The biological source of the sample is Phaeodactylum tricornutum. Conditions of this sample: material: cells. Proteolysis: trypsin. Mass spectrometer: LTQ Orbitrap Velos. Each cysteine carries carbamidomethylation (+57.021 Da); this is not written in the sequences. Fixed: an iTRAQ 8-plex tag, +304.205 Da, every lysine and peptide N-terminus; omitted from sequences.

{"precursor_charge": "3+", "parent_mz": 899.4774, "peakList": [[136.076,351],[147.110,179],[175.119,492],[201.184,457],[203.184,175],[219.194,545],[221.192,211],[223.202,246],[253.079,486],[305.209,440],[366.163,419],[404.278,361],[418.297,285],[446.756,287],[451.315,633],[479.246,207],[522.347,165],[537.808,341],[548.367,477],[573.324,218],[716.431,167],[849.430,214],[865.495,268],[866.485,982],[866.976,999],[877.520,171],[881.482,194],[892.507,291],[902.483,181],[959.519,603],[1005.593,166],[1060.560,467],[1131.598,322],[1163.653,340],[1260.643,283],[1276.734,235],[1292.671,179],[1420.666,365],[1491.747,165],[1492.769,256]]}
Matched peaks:
y_1	175.119
b_1	404.278
y_6	716.431
b_6	892.507
y_8	902.483
y_9	959.519
b_7	1005.593
y_10	1060.560
y_11	1131.598
b_9	1163.653
y_12	1260.643
b_10	1276.734
y_13	1420.666
Sequences that fit:
1) VSSINSISALCEATGADVLEISR | confident
Formula: C106[13C]7H194N31[15N]O41S
Monoisotopic mass: 2695.4005 Da
Matched intensity: 31%
Cleavages seen: 12 of 22
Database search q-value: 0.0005
Protein: UDP-glucose 6-dehydrogenase (PTTT1_LOCUS43523, A0A8J9SGH1)
Species: Phaeodactylum tricornutum
Precursor neutral mass: 2695.410 Da
Order taken from the database: S2-S6, S8-A9, A16-D17, V18-S22